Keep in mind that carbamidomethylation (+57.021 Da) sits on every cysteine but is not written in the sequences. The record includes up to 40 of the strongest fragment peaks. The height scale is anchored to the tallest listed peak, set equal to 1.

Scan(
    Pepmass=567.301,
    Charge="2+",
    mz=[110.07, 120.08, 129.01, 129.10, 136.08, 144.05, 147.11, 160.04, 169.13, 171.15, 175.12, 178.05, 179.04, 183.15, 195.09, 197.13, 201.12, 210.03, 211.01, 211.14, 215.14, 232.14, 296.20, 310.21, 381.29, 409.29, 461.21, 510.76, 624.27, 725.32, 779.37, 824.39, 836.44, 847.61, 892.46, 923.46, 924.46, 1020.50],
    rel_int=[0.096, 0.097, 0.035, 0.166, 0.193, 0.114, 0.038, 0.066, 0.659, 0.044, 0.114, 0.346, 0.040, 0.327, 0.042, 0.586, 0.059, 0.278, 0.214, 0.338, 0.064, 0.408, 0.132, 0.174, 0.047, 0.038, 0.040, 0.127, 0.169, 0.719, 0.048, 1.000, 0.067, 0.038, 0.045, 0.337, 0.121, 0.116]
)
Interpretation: LPVVTYNDGR (confidence 99%)
Modified residues: none; Formula: C50H80N14O16; Calculated monoisotopic mass: 1132.5877 Da; Backbone bonds with an ion: 8 of 9; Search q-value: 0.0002; Measured neutral mass: 1132.587 Da
Ion assignments:
824.39 y7
725.32 y6
169.13 internal PV-CO
197.13 internal PV
232.14 y2
211.14 b2
923.46 y8
183.15 a2
136.08 Imm-Y
310.21 b3
624.27 y5
296.20 internal PVV
510.76 y9 2+
1020.50 y9
175.12 y1
201.12 internal VT
381.29 a4
461.21 y4
409.29 b4

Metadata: Peptides were produced with trypsin as the protease. Recorded on Orbitrap Fusion. Charge deconvolution was applied to those fragments whose charge was readable.